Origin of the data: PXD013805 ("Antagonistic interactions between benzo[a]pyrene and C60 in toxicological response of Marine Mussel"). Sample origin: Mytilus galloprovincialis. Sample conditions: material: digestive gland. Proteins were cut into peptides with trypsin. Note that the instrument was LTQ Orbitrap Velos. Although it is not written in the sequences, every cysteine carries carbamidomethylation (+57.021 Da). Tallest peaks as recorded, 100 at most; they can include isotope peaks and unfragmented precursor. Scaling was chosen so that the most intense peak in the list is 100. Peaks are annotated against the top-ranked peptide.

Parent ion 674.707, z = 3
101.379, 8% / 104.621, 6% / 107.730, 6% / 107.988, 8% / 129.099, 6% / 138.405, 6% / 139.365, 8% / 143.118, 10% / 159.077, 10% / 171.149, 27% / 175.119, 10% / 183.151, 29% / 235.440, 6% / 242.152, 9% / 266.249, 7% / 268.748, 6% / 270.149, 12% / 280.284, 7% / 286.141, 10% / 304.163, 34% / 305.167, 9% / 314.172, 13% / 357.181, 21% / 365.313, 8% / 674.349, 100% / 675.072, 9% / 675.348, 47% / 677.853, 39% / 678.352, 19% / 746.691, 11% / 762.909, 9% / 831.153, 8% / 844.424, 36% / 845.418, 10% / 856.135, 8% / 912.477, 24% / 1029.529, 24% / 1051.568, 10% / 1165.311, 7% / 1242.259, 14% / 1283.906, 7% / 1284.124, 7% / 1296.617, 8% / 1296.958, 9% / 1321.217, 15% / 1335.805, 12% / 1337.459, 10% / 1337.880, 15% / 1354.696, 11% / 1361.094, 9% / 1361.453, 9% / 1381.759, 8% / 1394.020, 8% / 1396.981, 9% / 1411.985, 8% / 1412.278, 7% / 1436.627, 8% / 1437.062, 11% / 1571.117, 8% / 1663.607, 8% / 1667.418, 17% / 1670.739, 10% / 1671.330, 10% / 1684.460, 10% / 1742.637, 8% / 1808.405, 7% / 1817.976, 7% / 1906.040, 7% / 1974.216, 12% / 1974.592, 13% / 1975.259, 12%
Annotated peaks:
* 171.149 = a2
* 175.119 = y1
* 242.152 = int(ALG)
* 286.141 = int(VDA)
* 304.163 = y2
* 305.167 = y2 isotope
* 314.172 = b3
* 677.853 = y13++
* 678.352 = y13++ isotope
* 762.909 = y15++
* 844.424 = y8
* 912.477 = y18++
* 1029.529 = y10
* 1354.696 = y13
Sequence: VVDALGIPIDGKGPLGTDER 0.90
Elemental formula: C88H148N24O30
Share of listed intensity explained: 29%
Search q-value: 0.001
Organism: Mytilus galloprovincialis
Neutral mass: 2021.099 Da
Order taken from the database: A4-L5, G6-I7, P8-D10, G11-K12, G13-D18